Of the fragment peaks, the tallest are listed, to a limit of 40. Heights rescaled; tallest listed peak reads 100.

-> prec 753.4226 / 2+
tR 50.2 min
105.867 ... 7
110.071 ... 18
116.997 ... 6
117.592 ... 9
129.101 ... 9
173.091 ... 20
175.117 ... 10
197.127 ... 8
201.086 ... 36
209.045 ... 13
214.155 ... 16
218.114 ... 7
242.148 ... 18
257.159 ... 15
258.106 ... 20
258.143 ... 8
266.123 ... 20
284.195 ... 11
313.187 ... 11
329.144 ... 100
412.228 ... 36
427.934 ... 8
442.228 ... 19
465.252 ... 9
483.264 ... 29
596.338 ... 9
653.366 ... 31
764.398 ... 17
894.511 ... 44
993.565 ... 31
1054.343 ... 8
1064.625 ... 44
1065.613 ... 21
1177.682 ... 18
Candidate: AEQIAVLQGLAHQK
Chance of being right: 0.99
PTMs: none
Molecular formula: C66H112N20O20
Theoretical neutral mass: 1504.8362 Da
Precursor mass error: -3.7 ppm
Intensity explained: 82%
Bond coverage: 8 of 13
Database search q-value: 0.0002
Protein match: Metal-dependent carboxypeptidase (NITMOv2_0918, A0A0K2G9S9)
Location: 44-57
Organism: Nitrospira moscoviensis
Precursor neutral mass: 1504.831 Da
Residues the ladder does not order: A1-E2, L7-Q8, G9-L10, H12-K14
Labelled peaks: b3 (329.144); y10 (1064.625); y8 (894.511); y3 (412.228); b2 (201.086); y9 (993.565); y6 (653.366); y4 (483.264); int. HQ (266.123); a2 (173.091); int. EQ (258.106); b4 (442.228); int. QI (242.148); imm(H) (110.071); y7-NH3 (764.398); int. QI-CO (214.155); y2-H2O (257.159); int. QIA (313.187); int. IAV (284.195); y4-H2O (465.252); y1-H2O (129.101); y2-NH3 (258.143)

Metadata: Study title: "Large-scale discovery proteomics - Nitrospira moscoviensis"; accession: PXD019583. The material is from Nitrospira moscoviensis. Enzymatic digestion was performed using trypsin. The measurements were made on Q Exactive.